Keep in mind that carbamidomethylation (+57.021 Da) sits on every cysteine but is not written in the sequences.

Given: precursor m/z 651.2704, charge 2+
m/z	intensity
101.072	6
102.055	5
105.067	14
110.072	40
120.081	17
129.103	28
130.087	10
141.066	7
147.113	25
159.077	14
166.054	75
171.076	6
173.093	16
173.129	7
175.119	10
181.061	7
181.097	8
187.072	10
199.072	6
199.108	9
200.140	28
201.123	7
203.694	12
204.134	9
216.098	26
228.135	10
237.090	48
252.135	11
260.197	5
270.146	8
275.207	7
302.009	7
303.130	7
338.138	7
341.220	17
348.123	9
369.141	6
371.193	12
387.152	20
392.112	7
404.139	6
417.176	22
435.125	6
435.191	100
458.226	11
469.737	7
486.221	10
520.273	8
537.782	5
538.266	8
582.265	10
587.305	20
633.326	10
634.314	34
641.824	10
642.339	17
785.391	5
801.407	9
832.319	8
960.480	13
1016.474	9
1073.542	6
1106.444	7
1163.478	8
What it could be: {"SQSSNDTFPTAM(+15.99)": "99%"}
Modified residues: oxidation on M12; Formula: C52H80N14O23S; Theoretical neutral mass: 1300.5241 Da; Bond coverage: 7 of 11; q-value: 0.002; Protein: Fumarate hydratase, mitochondrial (FH, P07954); Position in protein: 184-195; Protein's organism: Homo sapiens; Peptide ends: one end was not made by the enzyme; Order not fixed by the main ion series: S1-Q2, S4-T7
Matched peaks: imm. Q at 101.072, y1-CH4SO at 102.055, imm. F at 120.081, y1 at 166.054, y2-CH4SO at 173.093, b2-NH3 at 199.072, b2 at 216.098, y2 at 237.090, internal PTA-H2O at 252.135, internal PTA at 270.146, b3 at 303.130, y3 at 338.138, y4-CH4SO at 371.193, internal SSND at 404.139, y4-H2O at 417.176, y4 at 435.191, y5 at 582.265

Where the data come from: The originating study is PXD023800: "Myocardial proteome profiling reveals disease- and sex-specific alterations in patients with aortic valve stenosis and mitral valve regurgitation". organism=Homo sapiens. Digestion was done with trypsin. MS/MS fragmentation: HCD.